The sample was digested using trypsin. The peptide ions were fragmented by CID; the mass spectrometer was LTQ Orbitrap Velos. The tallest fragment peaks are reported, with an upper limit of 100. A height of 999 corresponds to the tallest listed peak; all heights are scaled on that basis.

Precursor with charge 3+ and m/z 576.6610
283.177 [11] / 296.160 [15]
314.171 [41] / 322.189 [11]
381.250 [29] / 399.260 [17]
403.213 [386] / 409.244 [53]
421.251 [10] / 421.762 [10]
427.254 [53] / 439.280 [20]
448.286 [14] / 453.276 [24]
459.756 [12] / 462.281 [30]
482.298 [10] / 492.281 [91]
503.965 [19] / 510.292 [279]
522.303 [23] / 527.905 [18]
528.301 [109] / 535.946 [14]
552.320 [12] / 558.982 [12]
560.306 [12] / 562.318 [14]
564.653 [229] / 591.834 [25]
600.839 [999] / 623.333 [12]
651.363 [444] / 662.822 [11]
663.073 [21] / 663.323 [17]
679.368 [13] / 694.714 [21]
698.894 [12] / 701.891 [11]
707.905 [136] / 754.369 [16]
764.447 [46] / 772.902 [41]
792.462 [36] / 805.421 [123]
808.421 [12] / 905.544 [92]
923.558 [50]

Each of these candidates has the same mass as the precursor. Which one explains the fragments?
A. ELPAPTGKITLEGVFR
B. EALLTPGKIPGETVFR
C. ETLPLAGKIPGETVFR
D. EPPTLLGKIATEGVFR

Selected: B, EALLTPGKIPGETVFR.

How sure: very high, 99%
Annotation: [(283.177, "int PGK"), (296.160, "b3-H2O"), (314.171, "b3"), (322.189, "y2"), (399.260, "a4"), (403.213, "y7^2+"), (409.244, "b4-H2O"), (421.251, "y3"), (427.254, "b4"), (453.276, "b9-H2O^2+"), (459.756, "y8^2+"), (462.281, "b9^2+"), (510.292, "b5-H2O"), (522.303, "y4"), (528.301, "b5"), (591.834, "y11-H2O^2+"), (600.839, "y11^2+"), (651.363, "y12^2+"), (698.894, "y13-H2O^2+"), (707.905, "y13^2+"), (764.447, "y14^2+"), (792.462, "b8-H2O"), (805.421, "y7"), (905.544, "b9-H2O"), (923.558, "b9")]